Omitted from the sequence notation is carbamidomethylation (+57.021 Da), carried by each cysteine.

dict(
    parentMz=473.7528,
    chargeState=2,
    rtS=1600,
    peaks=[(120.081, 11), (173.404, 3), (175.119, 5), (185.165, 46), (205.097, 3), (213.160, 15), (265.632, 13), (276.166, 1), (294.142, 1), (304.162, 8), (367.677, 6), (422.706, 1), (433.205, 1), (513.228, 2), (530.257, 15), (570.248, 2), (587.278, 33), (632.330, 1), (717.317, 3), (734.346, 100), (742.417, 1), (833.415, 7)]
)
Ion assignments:
mz,ion
175.119,y_1
304.162,y_2
433.205,y_3
530.257,y_4
265.632,y_4^2
587.278,y_5
294.142,y_5^2
734.346,y_6
367.677,y_6^2
833.415,y_7
213.160,b_2
513.228,y_4-NH3
570.248,y_5-NH3
717.317,y_6-NH3
185.165,a_2
205.097,int FG
120.081,imm(F)
Putative peptide: LVFGPQ[Deamidated]ER [confident]
Formula: C43H67N11O13; Precursor mass error: -1.0 ppm; Share of listed intensity explained: 97%; Protein match: Rod shape-determining protein MreD (FEAC_00590, A0A0D8FYG7); Taxon: Ferrimicrobium acidiphilum

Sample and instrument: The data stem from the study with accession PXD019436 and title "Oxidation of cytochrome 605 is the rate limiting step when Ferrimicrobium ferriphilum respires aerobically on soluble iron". The biological material was derived from Ferrimicrobium acidiphilum DSM 19497. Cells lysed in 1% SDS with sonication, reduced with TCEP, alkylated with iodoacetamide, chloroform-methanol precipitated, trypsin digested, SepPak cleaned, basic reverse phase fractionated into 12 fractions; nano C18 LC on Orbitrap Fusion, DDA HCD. Experimental condition: strain: DSM 19497; material: cells. The protein sample was treated with trypsin for digestion. Fragmentation was carried out by HCD, with Orbitrap Fusion as the instrument.